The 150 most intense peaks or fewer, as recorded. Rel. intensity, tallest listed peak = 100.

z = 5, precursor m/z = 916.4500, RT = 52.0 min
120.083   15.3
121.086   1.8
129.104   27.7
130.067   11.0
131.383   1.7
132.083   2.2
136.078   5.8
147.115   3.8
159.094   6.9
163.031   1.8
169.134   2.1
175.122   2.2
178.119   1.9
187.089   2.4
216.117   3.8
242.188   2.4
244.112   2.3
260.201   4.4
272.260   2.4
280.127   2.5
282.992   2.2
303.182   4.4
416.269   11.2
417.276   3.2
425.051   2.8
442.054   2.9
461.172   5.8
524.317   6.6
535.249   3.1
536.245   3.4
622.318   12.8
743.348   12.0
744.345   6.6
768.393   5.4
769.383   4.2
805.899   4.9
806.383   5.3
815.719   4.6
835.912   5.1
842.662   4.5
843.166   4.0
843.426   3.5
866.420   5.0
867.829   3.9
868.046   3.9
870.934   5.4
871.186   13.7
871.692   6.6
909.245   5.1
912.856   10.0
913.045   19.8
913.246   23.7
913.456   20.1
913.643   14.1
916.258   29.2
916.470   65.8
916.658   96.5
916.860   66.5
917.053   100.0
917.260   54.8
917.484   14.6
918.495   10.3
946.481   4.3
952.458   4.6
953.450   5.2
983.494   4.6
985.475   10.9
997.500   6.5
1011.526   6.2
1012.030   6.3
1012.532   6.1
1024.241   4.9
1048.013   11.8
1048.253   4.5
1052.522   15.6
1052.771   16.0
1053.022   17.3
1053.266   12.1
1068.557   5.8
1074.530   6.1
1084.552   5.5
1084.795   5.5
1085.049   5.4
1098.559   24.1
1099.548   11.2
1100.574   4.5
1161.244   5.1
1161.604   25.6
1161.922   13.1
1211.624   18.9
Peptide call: GWKDYEN[Deamidated]GFGNFVQKHGEYWLGNKNLHFLTTQEDYTLK - 20% / GWKDYENGFGNFVQKHGEYWLGNKNLHFLTTQEDYTLK picked at isotope +1 - 15% / GWKDYENGFGNFVQKHGEYWLGNKN[Deamidated]LHFLTTQEDYTLK - 10% / GWKDYENGFGNFVQKHGEYWLGN[Deamidated]KNLHFLTTQEDYTLK - 10%
Assigned peaks for the first candidate: 147.12 is y1; 260.20 is y2; 524.32 is y4; 768.39 is y6; 997.50 is y8; 1098.56 is y9; 1011.53 is y17²⁺; 867.83 is y36⁵⁺; 244.11 is b2; 129.10 is y1-H2O; 242.19 is y2-H2O; 622.32 is y5-NH3; 216.12 is a2; 912.86 is prec-H2O⁵⁺; 913.05 is prec-NH3⁵⁺; 536.25 is internal-KDYE; 120.08 is F immonium; 136.08 is Y immonium; 159.09 is W immonium; 121.09 is F immonium iso1; 913.25 is prec-NH3⁵⁺ iso1; 1012.03 is y17²⁺ iso1; 1012.53 is y17²⁺ iso2

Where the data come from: The sample was obtained from Homo sapiens. The digestion used trypsin. The technique used to fragment the peptides was HCD.